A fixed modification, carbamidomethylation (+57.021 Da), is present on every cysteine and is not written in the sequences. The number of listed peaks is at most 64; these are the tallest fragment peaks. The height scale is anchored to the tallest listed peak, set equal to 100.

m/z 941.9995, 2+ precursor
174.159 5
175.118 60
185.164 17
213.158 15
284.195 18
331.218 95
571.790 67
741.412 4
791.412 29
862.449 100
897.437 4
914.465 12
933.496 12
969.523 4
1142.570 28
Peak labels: 175.12 [y1], 185.16 [a2], 213.16 [b2], 284.20 [b3], 331.22 [y2], 571.79 [y9++], 741.41 [b8], 897.44 [y7-NH3], 914.47 [y7], 969.52 [b10], 1142.57 [y9]
Leading candidate: VIAATGLDVEPEELDRR
Conf.: 0.90
Could also be: -
Modified residues: none
Chemical formula: C80H135N23O29
Precursor error: +2.6 ppm
Matched intensity: 69%
Bond coverage: 6 of 16
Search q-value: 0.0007
Measured neutral mass: 1881.984 Da
Residues the ladder does not order: V1-I2, A4-D8, V9-E10, P11-D15

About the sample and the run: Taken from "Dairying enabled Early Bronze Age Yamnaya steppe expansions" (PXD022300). Proteolytic enzyme: trypsin. Mass spectrometer used: Q Exactive HF.